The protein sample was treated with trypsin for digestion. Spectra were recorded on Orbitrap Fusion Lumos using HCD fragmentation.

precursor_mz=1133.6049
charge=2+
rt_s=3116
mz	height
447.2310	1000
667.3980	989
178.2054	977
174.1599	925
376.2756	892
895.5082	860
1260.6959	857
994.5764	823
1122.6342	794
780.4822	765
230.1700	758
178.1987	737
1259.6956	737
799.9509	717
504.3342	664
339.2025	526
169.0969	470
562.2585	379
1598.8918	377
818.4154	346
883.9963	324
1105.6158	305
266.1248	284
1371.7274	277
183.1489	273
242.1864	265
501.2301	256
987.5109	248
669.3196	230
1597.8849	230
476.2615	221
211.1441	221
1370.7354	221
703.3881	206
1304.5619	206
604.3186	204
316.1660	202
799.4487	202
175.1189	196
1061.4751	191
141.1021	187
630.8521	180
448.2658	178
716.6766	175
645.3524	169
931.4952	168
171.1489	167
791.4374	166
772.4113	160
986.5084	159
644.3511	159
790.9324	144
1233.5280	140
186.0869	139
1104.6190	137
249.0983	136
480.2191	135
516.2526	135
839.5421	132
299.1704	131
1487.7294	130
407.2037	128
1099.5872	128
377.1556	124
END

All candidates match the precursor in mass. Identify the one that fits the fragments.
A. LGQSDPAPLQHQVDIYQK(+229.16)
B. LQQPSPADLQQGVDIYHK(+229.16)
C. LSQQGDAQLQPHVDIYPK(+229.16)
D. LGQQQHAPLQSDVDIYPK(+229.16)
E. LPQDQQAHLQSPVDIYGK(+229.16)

A

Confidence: 99%
Annotation: y3 at 667.3980 | y1 at 376.2756 | y5 at 895.5082 | y8 isotope at 1260.6959 | y6 at 994.5764 | y7 at 1122.6342 | y4 at 780.4822 | cleaved tag at 230.1700 | y8 at 1259.6956 | y2 at 504.3342 | int(PLQ) at 339.2025 | y11 isotope at 1598.8918 | y7-17 at 1105.6158 | y9-17 isotope at 1371.7274 | b5 at 501.2301 | b7 at 669.3196 | y11 at 1597.8849 | int(PLQH) at 476.2615 | y9-17 at 1370.7354 | int(PLQHQV) at 703.3881 | int(PLQHQ) at 604.3186 | y11^2+ at 799.4487 | y11-17^2+ isotope at 791.4374 | int(PAPLQH) at 644.3511 | y11-17^2+ at 790.9324 | y7-18 at 1104.6190 | int(HQVD) at 480.2191 | b3 at 299.1704